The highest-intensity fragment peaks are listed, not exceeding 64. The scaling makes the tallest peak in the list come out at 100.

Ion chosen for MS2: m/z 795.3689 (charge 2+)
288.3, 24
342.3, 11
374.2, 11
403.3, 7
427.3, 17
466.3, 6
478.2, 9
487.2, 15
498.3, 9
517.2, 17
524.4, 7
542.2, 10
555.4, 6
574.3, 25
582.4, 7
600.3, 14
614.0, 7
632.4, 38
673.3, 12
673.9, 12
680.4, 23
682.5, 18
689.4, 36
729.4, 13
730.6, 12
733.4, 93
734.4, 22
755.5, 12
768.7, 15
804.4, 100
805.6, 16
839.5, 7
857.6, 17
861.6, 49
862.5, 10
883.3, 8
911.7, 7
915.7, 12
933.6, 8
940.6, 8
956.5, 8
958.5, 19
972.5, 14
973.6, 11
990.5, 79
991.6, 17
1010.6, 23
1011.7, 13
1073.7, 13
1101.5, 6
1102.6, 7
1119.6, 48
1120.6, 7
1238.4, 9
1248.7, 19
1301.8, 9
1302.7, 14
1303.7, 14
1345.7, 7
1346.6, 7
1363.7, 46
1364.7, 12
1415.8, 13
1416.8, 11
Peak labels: 288.3 y_2, 403.3 y_3, 517.2 y_4, 632.4 y_5, 733.4 y_6, 804.4 y_7, 990.5 y_8, 1119.6 y_9, 1248.7 y_10, 1363.7 y_11, 682.5 y_11 2+, 342.3 b_3, 600.3 b_5, 857.6 b_7, 958.5 b_8, 1073.7 b_9, 1302.7 b_11, 1415.8 b_12, 972.5 y_8-H2O, 1101.5 y_9-H2O, 1102.6 y_9-NH3, 1345.7 y_11-H2O, 582.4 b_5-H2O, 839.5 b_7-H2O, 940.6 b_8-H2O, 734.4 y_6 M+1, 805.6 y_7 M+1, 973.6 y_8-H2O M+1, 991.6 y_8 M+1, 1120.6 y_9 M+1, 1303.7 b_11 M+1, 1364.7 y_11 M+1, 1416.8 b_12 M+1
Putative peptide: LLDEEE[Carbamidomethyl]ATDNDLR
How sure: 70%
Other candidates: none
Neutral mass: 1588.723 Da

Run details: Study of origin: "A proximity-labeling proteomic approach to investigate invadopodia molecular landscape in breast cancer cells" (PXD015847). Sample species: Homo sapiens. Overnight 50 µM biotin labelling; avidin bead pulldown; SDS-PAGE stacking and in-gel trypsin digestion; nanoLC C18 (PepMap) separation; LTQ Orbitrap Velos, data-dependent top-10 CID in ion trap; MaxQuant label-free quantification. Experimental condition: strain: MDA-MB-231; material: cells; extract: avidin pulldown of biotinylated proteins. Cleaved with trypsin. Mass spectrometer used: LTQ Orbitrap Velos. MS2 resolution: low (0.5 m/z tolerance).